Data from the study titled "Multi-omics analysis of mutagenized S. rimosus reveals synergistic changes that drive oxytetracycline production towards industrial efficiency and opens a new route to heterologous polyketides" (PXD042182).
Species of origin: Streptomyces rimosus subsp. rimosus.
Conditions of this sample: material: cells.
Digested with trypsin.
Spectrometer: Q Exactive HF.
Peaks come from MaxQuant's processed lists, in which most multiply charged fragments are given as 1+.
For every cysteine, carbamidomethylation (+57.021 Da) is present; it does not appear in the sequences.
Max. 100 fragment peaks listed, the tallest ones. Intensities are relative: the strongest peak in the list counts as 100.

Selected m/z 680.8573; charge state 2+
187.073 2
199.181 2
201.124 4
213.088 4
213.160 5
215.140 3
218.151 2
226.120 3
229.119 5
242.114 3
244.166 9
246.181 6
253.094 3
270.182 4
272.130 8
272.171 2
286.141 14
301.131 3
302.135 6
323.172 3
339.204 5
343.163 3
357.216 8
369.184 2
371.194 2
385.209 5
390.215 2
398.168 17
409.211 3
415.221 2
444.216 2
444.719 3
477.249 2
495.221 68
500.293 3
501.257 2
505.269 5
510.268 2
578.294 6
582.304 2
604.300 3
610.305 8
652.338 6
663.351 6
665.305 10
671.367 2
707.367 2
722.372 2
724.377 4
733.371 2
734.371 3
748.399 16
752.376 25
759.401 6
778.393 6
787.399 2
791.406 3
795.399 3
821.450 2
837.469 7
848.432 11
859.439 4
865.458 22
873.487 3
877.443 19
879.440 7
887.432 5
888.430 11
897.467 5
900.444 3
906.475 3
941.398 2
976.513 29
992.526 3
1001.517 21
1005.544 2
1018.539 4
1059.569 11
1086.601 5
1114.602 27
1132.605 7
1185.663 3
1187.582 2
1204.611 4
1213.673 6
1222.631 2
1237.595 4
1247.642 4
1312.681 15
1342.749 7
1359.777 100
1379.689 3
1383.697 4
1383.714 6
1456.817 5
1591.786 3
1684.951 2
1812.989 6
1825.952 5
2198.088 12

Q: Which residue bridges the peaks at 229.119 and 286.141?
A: Measured gap 57.022 versus residue mass 57.021: a match to glycine (G).

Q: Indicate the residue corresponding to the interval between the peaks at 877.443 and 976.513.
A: Gap: 99.070 | Match: valine (V) | Residue mass: 99.068

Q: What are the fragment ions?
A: y3 390.215, y4 477.249, y5 578.294, y7 748.399, y8 877.443, y9 976.513, y11 1132.605, y12 1247.642, b2 229.119, b3 286.141, b4 385.209, y8-H2O 859.439, y11-H2O 1114.602, b7-H2O 652.338, a2 201.124, a4 357.216, int N[+0.9840]GVV 371.194

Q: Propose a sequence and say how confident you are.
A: LN[+0.9840]GVVEGITSGWK (prob. 0.98)

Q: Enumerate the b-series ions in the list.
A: b2, b3 and b4.